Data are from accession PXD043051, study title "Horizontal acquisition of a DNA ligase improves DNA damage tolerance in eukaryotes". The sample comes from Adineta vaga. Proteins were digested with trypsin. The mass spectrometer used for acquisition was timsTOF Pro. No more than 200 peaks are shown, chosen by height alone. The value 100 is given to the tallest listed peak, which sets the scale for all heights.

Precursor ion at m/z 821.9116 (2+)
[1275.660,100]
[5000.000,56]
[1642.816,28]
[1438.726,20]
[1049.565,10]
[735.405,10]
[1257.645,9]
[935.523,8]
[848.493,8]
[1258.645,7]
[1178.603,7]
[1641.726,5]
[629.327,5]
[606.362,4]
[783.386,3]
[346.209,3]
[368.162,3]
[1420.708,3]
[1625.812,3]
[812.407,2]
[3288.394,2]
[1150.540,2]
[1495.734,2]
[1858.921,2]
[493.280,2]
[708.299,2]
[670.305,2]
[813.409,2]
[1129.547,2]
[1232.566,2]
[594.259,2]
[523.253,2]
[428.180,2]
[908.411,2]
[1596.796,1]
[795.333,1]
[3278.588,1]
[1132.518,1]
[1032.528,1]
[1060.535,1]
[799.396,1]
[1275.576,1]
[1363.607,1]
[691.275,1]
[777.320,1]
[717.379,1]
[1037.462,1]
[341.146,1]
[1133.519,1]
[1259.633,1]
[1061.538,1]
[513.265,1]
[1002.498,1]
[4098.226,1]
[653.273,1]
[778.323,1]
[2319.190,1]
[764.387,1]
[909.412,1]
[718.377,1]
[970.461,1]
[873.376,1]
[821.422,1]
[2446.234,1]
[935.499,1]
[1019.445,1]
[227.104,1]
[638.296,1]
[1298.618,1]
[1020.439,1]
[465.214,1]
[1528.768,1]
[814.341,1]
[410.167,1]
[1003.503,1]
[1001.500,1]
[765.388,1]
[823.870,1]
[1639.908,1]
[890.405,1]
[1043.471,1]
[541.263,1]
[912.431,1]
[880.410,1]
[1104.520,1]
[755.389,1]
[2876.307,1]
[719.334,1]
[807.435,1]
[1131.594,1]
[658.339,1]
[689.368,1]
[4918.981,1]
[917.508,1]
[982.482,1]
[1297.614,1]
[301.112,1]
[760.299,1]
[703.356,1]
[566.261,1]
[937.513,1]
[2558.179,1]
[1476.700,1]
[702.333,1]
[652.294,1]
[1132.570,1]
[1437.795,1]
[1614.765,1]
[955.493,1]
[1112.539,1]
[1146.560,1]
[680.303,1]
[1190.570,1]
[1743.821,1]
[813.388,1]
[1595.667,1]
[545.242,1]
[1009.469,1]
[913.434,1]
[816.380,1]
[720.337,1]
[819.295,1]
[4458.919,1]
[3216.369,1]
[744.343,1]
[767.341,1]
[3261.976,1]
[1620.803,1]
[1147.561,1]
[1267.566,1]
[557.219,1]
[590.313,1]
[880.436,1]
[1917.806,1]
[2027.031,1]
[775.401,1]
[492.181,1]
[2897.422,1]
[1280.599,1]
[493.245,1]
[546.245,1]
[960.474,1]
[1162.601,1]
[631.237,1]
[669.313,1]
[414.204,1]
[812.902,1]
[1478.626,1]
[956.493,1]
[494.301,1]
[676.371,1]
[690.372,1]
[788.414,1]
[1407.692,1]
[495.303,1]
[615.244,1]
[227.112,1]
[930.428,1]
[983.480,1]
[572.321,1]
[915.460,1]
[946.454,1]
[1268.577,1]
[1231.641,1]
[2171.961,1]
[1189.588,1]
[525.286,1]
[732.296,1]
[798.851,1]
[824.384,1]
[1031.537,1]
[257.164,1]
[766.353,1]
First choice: FGYPENSIELFAQK [99%]
Monoisotopic mass: 1641.8039 Da
Intensity explained: 63%
Backbone bonds with an ion: 11 of 13
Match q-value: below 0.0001
Stretches of unproven order: A12-K14
Peak identities:
1275.660: y11
1642.816: precursor
1438.726: y12
1049.565: y9
735.405: y6
1257.645: y11-H2O
935.523: y8
848.493: y7
1258.645: y11-H2O iso1
1178.603: y10
629.327: y11-H2O++
606.362: y5
346.209: y3
368.162: b3
1420.708: y12-H2O
1150.540: b10
1495.734: y13
493.280: y4
708.299: b6
670.305: internal-PENSIE
594.259: b5
428.180: internal-PENS
908.411: b8
795.333: b7
1032.528: y9-NH3
691.275: b6-NH3
777.320: b7-H2O
1037.462: b9
341.146: internal-PEN
778.323: b7-H2O iso1
909.412: b8 iso1
1019.445: b9-H2O
227.104: internal-PE
1298.618: b11 iso1
465.214: b4
890.405: b8-H2O
541.263: internal-PENSI
917.508: y8-H2O
1297.614: b11
566.261: a5
680.303: a6
813.388: precursor-NH3++
1009.469: a9
767.341: a7
1280.599: b11-NH3
525.286: y9++
257.164: y2-H2O